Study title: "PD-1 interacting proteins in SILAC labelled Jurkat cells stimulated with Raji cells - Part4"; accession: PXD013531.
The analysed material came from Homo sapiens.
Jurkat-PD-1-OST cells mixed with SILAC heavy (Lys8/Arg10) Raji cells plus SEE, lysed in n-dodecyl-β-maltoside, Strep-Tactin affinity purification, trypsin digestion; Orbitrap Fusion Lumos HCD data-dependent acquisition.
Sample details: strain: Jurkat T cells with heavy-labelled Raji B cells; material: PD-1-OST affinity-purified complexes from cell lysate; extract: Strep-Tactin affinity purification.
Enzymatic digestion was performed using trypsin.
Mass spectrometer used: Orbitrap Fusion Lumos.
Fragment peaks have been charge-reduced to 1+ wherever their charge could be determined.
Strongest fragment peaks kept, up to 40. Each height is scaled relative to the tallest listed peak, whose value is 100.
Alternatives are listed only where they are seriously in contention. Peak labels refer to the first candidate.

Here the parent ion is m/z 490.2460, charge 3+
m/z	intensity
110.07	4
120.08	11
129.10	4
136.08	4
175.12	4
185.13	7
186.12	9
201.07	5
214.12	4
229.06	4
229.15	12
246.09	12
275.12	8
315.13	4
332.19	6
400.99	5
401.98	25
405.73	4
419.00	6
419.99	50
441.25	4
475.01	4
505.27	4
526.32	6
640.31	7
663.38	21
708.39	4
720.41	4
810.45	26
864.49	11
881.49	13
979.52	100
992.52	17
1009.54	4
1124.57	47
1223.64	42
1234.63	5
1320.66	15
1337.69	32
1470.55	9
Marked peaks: 185.13 is y1 +R[+10.0083] | 526.32 is y4 +ELV | 663.38 is y5 +H | 332.19 is y5^2 | 810.45 is y6 +F | 405.73 is y6^2 | 881.49 is y7 +A | 441.25 is y7^2 | 1009.54 is y8 +Q | 505.27 is y8^2 | 1124.57 is y9 +D | 1223.64 is y10 +V | 1337.69 is y11 +N | 246.09 is b2 +MN | 992.52 is y8-NH3 | 1320.66 is y11-NH3 | 229.06 is b2-NH3 | 186.12 is internal NV-CO | 214.12 is internal NV | 315.13 is internal DQA | 110.07 is H immonium | 120.08 is F immonium
Plausible peptides: {"MNVDQAFHELVR[+10.0083]": "99%"}
Modified residues: a heavy SILAC label on R12
Monoisotopic mass: 1467.7168 Da
Precursor mass error: -0.4 ppm
Cleavages seen: 9 of 11
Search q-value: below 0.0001
Protein: Ras-related protein R-Ras2 (RRAS2, P62070)